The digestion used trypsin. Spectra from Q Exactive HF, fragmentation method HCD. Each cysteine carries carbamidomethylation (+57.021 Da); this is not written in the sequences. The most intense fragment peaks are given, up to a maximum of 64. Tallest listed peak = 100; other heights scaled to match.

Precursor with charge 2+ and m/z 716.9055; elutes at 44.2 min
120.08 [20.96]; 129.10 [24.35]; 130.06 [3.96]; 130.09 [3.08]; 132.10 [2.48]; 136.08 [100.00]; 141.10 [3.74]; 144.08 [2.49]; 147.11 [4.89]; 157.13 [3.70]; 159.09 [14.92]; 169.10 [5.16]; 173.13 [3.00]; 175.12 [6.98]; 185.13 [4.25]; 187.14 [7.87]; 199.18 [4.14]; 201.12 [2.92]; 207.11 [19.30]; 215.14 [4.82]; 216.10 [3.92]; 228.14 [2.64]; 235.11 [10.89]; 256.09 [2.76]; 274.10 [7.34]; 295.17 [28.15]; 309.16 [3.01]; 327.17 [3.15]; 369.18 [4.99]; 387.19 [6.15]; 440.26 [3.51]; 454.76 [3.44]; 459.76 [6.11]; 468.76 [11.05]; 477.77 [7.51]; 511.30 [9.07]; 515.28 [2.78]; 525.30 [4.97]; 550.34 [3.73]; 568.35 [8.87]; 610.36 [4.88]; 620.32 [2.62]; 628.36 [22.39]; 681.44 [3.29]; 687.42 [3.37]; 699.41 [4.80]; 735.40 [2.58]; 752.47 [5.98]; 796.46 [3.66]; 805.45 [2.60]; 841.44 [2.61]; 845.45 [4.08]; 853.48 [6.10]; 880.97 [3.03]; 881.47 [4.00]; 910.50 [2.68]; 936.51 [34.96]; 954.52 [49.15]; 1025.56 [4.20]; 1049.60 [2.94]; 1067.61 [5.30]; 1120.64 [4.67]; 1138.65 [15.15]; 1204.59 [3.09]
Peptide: GDTIKLPAGTIAYL, 99%
Mods: none
Mass error: -0.6 ppm
Cleavages seen: 10 of 13
Measured neutral mass: 1431.796 Da
Specificity: one end was not made by the enzyme
Interpreted peaks:
136.08	Y immonium
954.52	b10
936.51	b10-H2O
295.17	y2
628.36	b6
207.11	int AY-CO
1138.65	b12
468.76	b10-H2O^2
235.11	int AY
187.14	int TI-CO
477.77	b10^2
274.10	b3
387.19	b4
853.48	b9
1067.61	b11
169.10	int PA
369.18	b4-H2O
525.30	b11-H2O^2
610.36	b6-H2O
215.14	int TI
1120.64	b12-H2O
185.13	int IA
141.10	int PA-CO
157.13	int IA-CO
796.46	b8
327.17	int PAGT
1049.60	b11-H2O
515.28	b5
256.09	b3-H2O
805.45	y8
132.10	y1